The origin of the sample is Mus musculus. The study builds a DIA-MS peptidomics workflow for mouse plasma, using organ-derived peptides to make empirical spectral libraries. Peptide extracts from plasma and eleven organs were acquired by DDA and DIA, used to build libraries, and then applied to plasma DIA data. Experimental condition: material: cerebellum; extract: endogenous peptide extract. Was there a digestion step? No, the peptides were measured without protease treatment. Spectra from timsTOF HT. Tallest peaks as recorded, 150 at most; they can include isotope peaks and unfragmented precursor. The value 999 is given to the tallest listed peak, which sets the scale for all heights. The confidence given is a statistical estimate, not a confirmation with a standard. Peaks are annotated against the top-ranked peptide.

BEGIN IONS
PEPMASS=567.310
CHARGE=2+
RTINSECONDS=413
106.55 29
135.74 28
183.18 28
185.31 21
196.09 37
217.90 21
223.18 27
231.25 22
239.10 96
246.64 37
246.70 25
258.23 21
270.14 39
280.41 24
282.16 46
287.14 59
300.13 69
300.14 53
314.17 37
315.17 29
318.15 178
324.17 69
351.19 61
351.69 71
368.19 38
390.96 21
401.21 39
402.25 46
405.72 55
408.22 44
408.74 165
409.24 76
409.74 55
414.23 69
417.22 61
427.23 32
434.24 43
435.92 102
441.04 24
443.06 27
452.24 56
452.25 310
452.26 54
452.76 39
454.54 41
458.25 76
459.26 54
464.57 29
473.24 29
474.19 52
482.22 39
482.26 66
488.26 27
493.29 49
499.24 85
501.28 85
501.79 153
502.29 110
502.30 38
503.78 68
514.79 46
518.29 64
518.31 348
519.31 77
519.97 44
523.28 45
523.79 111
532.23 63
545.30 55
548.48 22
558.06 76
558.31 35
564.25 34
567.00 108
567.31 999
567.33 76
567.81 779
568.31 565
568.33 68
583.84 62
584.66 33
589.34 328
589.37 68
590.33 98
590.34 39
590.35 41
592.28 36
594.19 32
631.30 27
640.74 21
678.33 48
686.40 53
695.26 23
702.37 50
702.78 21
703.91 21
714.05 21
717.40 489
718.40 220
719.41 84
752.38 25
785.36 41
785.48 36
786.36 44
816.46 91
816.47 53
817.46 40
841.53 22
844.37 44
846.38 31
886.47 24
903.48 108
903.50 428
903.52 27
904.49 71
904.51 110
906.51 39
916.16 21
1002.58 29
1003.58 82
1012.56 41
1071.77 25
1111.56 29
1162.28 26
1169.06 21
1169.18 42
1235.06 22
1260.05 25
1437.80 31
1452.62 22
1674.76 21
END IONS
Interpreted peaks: y(5) at 518.31, y(6) +A at 589.34, y(7) +Q at 717.40, y(8) +V at 816.47, y(8)^2 at 408.74, y(9) +S at 903.50, y(9)^2 at 452.25, y(10) +V at 1002.58, y(10)^2 at 501.79, b(3) +MVS at 318.15, b(4) +V at 417.22, b(10)^2 at 514.79, y(5)-17 at 501.28, y(9)-17 at 886.47, b(3)-18 at 300.14, parent-18^2 at 558.31, parent^2 at 567.31, y(8)^2 isotope at 409.24, y(9)^2 isotope at 452.76, y(10)^2 isotope at 502.29, y(5) isotope at 519.31, parent^2 isotope at 567.81, parent^2 2nd isotope at 568.31, y(6) isotope at 590.34, y(7) isotope at 718.40, y(7) 2nd isotope at 719.41, y(9) isotope at 904.51
Proposed peptide: MVSVQAGAKRS, probability 0.99
Modified residues: none | Matched intensity: 56% | Protein: ATP-dependent translocase ABCB1 (Abcb1a, P21447) | Observed mass: 1132.605 Da | Residues the ladder does not order: G7-R10